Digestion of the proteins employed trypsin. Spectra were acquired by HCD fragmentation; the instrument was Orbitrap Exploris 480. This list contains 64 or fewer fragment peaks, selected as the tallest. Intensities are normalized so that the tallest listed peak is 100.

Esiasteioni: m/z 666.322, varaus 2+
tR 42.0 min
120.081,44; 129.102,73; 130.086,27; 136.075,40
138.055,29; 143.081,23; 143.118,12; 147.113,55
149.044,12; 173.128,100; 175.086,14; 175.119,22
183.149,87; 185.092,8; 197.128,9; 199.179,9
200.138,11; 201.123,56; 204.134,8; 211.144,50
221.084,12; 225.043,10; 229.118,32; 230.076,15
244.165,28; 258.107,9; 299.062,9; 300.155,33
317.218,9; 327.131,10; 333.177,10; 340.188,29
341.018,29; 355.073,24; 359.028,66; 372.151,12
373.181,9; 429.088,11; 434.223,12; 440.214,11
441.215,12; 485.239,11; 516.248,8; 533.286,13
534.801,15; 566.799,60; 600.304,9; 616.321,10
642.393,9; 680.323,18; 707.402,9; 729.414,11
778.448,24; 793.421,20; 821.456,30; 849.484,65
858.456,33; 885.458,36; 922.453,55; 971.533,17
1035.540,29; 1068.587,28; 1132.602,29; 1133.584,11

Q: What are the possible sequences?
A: VEAM[+15.9949]PTFVFM[+15.9949]K
Reliability: confident, 99%

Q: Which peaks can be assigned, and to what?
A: immonium F at 120.081, y(1)-H2O at 129.102, y(1)-NH3 at 130.086, y(1) at 147.113, a(2) at 201.123, b(2) at 229.118, b(3) at 300.155, y(7)-H2O++ at 434.223, y(3) at 441.215, y(7)-CH4SO at 821.456, y(7) at 885.458

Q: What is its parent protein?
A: Thioredoxin H5 (TRX5, Q39241), residues 78 to 88.

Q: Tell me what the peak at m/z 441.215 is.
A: The signal at m/z 441.215 corresponds to y(3), namely the last 3 residues (FMK), charge 1+.